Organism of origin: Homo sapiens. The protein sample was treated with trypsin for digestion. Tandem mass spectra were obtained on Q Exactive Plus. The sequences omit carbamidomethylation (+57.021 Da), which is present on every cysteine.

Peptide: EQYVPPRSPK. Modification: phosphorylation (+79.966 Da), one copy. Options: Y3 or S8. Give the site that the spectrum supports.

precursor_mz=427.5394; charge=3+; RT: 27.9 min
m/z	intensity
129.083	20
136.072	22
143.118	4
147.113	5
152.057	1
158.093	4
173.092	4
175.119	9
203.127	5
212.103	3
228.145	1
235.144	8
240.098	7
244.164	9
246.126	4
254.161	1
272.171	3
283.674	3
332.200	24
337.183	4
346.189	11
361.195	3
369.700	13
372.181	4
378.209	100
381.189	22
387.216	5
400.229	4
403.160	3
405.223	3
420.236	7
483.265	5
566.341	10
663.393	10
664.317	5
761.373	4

S8, not Y3, is consistent with y6++ at 381.189, y5 at 664.317 and y6 at 761.373. Site assignment: S8 (EQYVPPRS[+79.9663]PK).

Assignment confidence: confident, 99%
Peak labels: 147.113 -> y1, 240.098 -> b2-H2O, 244.164 -> y2, 283.674 -> y5-H3PO4++, 332.200 -> y6-H3PO4++, 372.181 -> y6-H2O++, 381.189 -> y6++, 403.160 -> b3-H2O, 566.341 -> y5-H3PO4, 663.393 -> y6-H3PO4, 664.317 -> y5, 761.373 -> y6